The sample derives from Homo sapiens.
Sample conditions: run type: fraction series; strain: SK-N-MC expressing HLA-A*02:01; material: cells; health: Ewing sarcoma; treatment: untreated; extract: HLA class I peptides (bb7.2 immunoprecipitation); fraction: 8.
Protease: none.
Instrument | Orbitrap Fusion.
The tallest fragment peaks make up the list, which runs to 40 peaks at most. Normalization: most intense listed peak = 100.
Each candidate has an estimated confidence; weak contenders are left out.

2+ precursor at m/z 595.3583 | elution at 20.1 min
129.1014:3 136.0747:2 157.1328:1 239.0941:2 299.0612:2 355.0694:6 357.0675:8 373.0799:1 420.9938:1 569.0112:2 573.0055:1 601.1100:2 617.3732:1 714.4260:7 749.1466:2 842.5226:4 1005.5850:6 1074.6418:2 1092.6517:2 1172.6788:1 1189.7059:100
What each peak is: 714.4260 is y6; 842.5226 is y7 +K; 1005.5850 is y8 +Y; 1074.6418 is b9; 157.1328 is a2; 1189.7059 is parent; 136.0747 is immonium Y
Best hit: ALYKGKKERP
Confidence: 90%
Mods: none | Molecular formula: C54H92N16O14 | Calculated monoisotopic mass: 1188.6979 Da | Mass error: +3.5 ppm | Backbone bonds with an ion: 4 of 9 | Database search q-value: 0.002 | Residues whose order the peaks leave open: A1-L2, G5-R9